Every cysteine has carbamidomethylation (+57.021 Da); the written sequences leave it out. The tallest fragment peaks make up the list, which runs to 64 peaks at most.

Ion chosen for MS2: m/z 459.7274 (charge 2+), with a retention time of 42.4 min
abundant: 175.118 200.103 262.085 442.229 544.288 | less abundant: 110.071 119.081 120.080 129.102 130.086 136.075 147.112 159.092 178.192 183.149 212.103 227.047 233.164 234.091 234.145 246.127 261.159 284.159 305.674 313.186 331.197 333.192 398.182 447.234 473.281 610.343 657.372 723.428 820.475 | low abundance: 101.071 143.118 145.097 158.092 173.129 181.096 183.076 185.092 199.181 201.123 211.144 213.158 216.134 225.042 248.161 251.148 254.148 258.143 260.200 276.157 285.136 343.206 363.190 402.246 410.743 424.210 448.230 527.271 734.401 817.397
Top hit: TCIPNWK (99%)
Modified residues: only the fixed ones
Molecular formula: C41H63N11O11S
Calculated monoisotopic mass: 917.4429 Da
Mass error: -2.9 ppm
Share of listed intensity explained: 30%
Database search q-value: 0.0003
Protein: Sortilin-related receptor (SORL1, Q92673)
Protein positions: 1483-1489
Marked peaks: y4 at 544.288; b2 at 262.085; y5 at 657.372; y1-H2O at 129.102; y2 at 333.192; y1 at 147.112; a2 at 234.091; internal PNW at 398.182; y3 at 447.234; y1-NH3 at 130.086; immonium W at 159.092; y6 at 817.397

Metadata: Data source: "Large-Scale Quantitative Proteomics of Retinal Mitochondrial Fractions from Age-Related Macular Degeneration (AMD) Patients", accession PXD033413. Sample: Homo sapiens. Recorded for this sample: material: retinal pigment epithelium, organelle-enriched fraction; clinical group: early AMD (Minnesota Grading System stage 2). Enzyme used for proteolysis: trypsin. The mass spectrometer was Orbitrap Fusion Lumos.